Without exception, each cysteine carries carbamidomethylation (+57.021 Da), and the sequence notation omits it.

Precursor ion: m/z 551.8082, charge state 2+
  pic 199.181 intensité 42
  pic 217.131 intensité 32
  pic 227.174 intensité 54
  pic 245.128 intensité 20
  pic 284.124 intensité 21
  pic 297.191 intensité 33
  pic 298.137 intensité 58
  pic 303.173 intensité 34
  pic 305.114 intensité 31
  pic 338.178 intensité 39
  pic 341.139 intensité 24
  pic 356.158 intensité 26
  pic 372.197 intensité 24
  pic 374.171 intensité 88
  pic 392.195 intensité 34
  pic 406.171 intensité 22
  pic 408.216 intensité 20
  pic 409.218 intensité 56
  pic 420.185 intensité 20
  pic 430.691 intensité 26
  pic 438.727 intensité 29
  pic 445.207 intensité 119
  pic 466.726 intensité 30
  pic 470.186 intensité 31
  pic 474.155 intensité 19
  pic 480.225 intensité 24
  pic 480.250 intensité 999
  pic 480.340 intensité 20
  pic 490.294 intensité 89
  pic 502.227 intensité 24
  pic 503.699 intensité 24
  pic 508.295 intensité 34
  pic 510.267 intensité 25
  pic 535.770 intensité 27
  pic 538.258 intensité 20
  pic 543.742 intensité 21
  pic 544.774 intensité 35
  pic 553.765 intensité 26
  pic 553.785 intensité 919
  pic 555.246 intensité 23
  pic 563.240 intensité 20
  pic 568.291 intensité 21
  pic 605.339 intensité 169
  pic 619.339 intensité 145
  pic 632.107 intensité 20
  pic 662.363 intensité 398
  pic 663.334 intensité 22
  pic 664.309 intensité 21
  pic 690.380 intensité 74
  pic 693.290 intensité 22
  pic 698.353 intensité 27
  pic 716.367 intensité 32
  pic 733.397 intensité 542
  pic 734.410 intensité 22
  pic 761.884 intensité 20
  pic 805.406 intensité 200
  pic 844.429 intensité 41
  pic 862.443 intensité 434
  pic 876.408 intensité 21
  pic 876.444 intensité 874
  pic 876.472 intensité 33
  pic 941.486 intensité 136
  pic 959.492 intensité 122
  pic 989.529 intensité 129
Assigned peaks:
876.444 y8
805.406 y7
619.339 y5
989.529 y9
490.294 y4
690.380 y6
227.174 b2
199.181 a2
438.727 y8²⁺
Proposed sequence: LIADAETLTR 0.99
Formula: C47H83N13O17; Calculated monoisotopic mass: 1101.6030 Da; Precursor mass error: -1.0 ppm; Backbone bonds with an ion: 6 of 9; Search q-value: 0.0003; Species: Caulobacter vibrioides; Observed mass: 1101.602 Da

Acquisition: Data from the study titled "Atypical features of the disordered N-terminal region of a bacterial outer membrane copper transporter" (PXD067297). The sample under study is from Caulobacter vibrioides NA1000. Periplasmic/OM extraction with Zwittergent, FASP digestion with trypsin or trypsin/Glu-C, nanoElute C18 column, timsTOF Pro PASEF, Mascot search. The peptides result from digestion with trypsin. These spectra were measured on timsTOF Pro.